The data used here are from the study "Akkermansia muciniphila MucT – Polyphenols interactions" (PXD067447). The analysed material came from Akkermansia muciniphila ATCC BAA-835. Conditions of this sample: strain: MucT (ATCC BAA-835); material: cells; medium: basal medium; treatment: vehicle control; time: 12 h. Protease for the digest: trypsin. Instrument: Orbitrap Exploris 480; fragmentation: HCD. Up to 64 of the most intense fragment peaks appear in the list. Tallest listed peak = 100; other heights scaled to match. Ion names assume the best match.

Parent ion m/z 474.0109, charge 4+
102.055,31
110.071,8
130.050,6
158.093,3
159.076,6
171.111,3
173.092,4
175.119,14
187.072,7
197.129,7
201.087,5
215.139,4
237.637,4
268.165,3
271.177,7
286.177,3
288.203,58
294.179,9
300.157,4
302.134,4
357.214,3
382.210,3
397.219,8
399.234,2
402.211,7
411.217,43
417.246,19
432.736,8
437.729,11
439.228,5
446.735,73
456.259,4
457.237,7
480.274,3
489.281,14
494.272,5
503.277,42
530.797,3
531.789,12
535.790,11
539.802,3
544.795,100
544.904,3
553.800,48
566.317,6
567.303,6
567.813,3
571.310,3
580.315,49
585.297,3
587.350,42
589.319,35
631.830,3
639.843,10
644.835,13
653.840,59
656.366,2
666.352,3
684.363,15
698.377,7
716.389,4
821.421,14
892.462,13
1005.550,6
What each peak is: 544.795: b10-H2O²⁺; 446.735: b8²⁺; 653.840: b12²⁺; 288.203: y2; 580.315: b11-H2O²⁺; 553.800: b10²⁺; 411.217: b7²⁺; 587.350: y5; 503.277: b9²⁺; 589.319: b11²⁺; 102.055: a1; 417.246: y3; 684.363: b6; 821.421: b7; 175.119: y1; 644.835: b12-H2O²⁺; 892.462: b8; 437.729: b8-H2O²⁺; 294.179: y5²⁺; 110.071: imm H; 402.211: b7-H2O²⁺; 271.177: y2-NH3; 197.129: internal LT-H2O; 457.237: y4-NH3; 187.072: internal AD; 698.377: y6-H2O; 1005.550: b9; 159.076: internal AD-CO; 494.272: b9-H2O²⁺; 201.087: b2; 173.092: a2; 456.259: y4-H2O; 716.389: y6; 302.134: internal TAE; 300.157: internal ELG; 237.637: y4²⁺; 215.139: internal LT; 158.093: y1-NH3; 286.177: internal ALT; 268.165: internal ALT-H2O; 585.297: b5; 171.111: internal LG; 357.214: internal ALTA; 666.352: b6-H2O; 399.234: y3-H2O
Suggested sequence: EADRIVHALTAELGELR (prob. 0.99)
Modified residues: none | Elemental formula: C81H137N25O27 | Precursor error: +1.5 ppm | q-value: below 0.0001 | From protein: Prepilin-type N-terminal cleavage/methylation domain-containing protein (Amuc_1524, B2ULF8) | Protein positions: 52-68 | Measured neutral mass: 1892.014 Da